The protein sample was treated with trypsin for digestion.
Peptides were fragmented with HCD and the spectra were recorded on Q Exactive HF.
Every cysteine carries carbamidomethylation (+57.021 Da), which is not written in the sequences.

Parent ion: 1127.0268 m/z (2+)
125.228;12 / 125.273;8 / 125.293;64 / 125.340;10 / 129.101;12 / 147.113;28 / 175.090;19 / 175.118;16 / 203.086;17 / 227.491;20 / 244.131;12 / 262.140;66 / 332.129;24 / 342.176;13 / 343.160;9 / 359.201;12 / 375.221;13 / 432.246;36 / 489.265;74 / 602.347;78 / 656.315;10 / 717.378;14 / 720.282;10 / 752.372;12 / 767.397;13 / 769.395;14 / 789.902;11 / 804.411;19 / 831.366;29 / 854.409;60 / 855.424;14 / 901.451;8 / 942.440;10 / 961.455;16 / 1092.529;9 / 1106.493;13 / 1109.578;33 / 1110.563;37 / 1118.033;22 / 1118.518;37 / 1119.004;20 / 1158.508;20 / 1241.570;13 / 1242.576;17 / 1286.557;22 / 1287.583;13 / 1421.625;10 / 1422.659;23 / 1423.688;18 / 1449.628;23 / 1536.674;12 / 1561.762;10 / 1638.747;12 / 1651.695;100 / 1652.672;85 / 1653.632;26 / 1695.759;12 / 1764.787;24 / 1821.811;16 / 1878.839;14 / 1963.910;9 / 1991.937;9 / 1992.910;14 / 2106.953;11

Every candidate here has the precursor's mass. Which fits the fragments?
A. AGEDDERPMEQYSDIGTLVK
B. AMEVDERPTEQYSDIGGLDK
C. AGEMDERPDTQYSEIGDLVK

Candidate B.

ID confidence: very high
Fragment matches: y1-H2O = 129.101 | y1 = 147.113 | a2 = 175.090 | b2 = 203.086 | y2-H2O = 244.131 | y2 = 262.140 | b3 = 332.129 | int DIGG = 343.160 | y3 = 375.221 | y4 = 432.246 | y5 = 489.265 | y6 = 602.347 | y7 = 717.378 | y14^2+ = 789.902 | y8 = 804.411 | b7 = 831.366 | y15^2+ = 854.409 | y17^2+ = 961.455 | parent-H2O^2+ = 1118.033 | parent-NH3^2+ = 1118.518 | b10 = 1158.508 | b11 = 1286.557 | y13 = 1422.659 | b12 = 1449.628 | b13 = 1536.674 | y14-NH3 = 1561.762 | b14 = 1651.695 | b15 = 1764.787 | b16 = 1821.811 | b17 = 1878.839 | a18 = 1963.910 | b18 = 1991.937 | b19 = 2106.953